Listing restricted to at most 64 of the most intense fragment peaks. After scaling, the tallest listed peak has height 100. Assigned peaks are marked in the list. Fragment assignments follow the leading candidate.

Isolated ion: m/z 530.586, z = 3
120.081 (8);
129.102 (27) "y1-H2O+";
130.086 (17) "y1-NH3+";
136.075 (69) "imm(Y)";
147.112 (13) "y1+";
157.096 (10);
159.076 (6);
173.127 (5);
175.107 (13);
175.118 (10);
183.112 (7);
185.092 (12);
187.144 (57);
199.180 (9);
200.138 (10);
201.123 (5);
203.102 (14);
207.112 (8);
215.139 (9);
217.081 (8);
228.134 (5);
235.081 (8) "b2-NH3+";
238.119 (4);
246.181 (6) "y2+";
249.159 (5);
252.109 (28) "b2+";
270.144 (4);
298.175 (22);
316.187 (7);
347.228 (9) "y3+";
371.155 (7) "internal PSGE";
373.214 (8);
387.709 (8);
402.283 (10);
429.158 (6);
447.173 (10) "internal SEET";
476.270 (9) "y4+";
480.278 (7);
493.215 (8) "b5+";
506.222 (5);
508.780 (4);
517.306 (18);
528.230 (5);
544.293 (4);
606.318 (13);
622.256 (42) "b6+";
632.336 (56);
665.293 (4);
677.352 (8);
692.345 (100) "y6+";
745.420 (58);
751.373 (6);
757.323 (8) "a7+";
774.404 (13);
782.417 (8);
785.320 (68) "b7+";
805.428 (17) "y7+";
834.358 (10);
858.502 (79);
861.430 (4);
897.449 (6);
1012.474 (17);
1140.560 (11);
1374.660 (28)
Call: NHPSGEYLSEETVK (confidence 0.50) or NHPSGEYISEETVK (confidence 0.50)
Leucine and isoleucine cannot be told apart here.
Measured neutral mass: 1588.736 Da

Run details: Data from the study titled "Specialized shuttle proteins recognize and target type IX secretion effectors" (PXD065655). The sample material stems from Flavobacterium johnsoniae. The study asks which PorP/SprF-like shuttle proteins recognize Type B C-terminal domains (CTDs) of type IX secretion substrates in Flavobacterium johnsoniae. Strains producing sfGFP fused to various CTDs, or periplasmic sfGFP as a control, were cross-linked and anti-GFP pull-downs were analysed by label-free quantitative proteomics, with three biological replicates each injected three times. Recorded for this sample: strain: CJ1827 (streptomycin-resistant derivative of ATCC 17061); material: cell lysate; medium: Casitone Yeast Extract (CYE); extract: anti-GFP co-immunoprecipitation after DSSO cross-linking. The proteins underwent trypsin digestion. Instrument | Q Exactive Plus. These are deconvoluted peaks, so an ion of higher charge, the precursor included, can appear at its 1+ m/z.